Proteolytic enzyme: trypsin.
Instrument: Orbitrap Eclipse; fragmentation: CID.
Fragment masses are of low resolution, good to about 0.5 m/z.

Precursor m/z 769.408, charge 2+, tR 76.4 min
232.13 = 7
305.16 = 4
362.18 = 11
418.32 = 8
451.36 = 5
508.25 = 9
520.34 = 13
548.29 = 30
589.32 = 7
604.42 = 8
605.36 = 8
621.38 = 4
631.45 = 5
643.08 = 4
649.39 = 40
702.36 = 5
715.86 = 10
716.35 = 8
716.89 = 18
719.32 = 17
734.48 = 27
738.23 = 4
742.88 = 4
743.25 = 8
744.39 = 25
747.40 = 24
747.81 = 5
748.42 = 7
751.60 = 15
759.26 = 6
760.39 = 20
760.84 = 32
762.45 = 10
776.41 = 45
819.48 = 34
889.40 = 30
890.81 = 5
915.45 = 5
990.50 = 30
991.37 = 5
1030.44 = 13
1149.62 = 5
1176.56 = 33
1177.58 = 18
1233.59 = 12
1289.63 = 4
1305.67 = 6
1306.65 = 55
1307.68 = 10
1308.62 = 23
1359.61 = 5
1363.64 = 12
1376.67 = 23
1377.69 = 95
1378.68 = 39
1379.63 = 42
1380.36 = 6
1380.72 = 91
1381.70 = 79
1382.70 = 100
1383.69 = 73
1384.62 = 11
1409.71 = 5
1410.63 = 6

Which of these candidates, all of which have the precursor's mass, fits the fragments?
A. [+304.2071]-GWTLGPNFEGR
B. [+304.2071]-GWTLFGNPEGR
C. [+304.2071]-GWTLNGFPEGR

A - [+304.2071]-GWTLGPNFEGR. How many b and y ions does each candidate match? 15 for A, 12 for B and 13 for C.

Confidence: 99%
Peak annotations: 232.13 -> y2 | 362.18 -> b1 | 508.25 -> y4 | 520.34 -> a2 | 548.29 -> b2 | 621.38 -> a3 | 631.45 -> b3-18 | 649.39 -> b3 | 702.36 -> y6-17 | 719.32 -> y6 | 734.48 -> a4 | 744.39 -> b4-18 | 759.26 -> y7-17 | 760.84 -> precursor-18^2 | 762.45 -> b4 | 776.41 -> y7 | 819.48 -> b5 | 889.40 -> y8 | 990.50 -> y9 | 991.37 -> y9 13C | 1030.44 -> b7 | 1149.62 -> a8 | 1176.56 -> y10 | 1289.63 -> b9-17 | 1306.65 -> b9 | 1307.68 -> b9 13C | 1363.64 -> b10